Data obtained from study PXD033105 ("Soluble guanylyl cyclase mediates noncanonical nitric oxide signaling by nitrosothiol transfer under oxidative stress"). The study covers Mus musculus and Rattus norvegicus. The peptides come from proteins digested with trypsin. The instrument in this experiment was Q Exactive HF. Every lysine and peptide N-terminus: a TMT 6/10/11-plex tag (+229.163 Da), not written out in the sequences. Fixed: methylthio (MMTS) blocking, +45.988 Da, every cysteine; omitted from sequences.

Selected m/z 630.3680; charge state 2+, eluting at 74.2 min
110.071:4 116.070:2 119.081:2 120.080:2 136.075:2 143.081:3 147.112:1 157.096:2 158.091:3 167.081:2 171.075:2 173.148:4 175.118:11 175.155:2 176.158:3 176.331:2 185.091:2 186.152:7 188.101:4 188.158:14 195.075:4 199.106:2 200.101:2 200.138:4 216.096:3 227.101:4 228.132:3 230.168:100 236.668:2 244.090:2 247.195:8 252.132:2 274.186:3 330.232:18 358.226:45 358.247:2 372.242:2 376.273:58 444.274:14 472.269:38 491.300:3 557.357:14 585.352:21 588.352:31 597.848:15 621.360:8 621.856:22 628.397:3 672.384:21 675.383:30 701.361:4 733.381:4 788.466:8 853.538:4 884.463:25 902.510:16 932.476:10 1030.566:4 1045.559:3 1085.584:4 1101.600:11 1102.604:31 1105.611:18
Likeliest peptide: QNISPDK
Conf.: 99%
Precursor error: -5.7 ppm | Explained intensity: 69% | Backbone bonds with an ion: 6 of 6 | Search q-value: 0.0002 | Order not fixed by the main ion series: none
Peak identities: 157.096 internal SP-CO, 167.081 internal SP-H2O, 185.091 internal SP, 200.138 internal NI-CO, 228.132 internal NI, 230.168 cleaved tag, 330.232 a1, 358.226 b1, 376.273 y1, 444.274 a2, 472.269 b2, 491.300 y2, 557.357 a3, 585.352 b3, 588.352 y3, 621.360 p-H2O^2+, 621.856 p-NH3^2+, 672.384 b4, 675.383 y4, 788.466 y5, 884.463 b6, 902.510 y6